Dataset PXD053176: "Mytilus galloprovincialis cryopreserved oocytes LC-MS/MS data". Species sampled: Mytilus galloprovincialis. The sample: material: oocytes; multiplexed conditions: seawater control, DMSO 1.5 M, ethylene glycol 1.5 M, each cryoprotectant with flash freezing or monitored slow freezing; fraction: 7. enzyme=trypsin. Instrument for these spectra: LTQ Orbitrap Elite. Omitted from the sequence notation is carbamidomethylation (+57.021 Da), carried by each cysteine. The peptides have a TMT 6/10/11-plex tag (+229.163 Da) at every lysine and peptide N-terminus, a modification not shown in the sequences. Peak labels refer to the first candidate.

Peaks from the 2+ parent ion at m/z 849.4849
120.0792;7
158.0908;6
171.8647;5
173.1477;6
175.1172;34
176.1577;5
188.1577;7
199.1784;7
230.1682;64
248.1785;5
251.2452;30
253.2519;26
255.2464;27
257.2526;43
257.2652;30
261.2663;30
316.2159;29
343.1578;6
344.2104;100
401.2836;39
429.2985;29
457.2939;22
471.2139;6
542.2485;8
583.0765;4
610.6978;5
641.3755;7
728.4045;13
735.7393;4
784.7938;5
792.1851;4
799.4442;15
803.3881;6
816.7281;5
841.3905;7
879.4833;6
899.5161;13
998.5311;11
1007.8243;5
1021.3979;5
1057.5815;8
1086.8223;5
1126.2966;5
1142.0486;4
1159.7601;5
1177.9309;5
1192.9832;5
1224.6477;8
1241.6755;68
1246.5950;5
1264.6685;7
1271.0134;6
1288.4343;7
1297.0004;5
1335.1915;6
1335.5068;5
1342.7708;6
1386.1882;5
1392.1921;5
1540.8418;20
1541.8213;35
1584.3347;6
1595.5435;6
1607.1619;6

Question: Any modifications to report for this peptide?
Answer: No, nothing to report.

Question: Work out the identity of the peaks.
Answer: {"y1": 175.12, "y3": 401.28, "y8": 899.52, "y10": 1057.58, "y12": 1241.68, "b1": 344.21, "b2": 457.29, "b4": 641.38, "b5": 728.40, "b6": 799.44, "b8": 998.53, "y1-17": 158.09, "y12-17": 1224.65, "a1": 316.22, "a2": 429.30, "int PSSA": 343.16, "int PSSAQ": 471.21, "int PSSAQA": 542.25, "cleaved tag": 230.17}

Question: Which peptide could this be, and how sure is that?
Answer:
#1 NIPSSAQALADLLR | very high

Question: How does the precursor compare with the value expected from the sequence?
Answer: Taking 849.4910 as the calculated m/z, the error equals -7.2 ppm.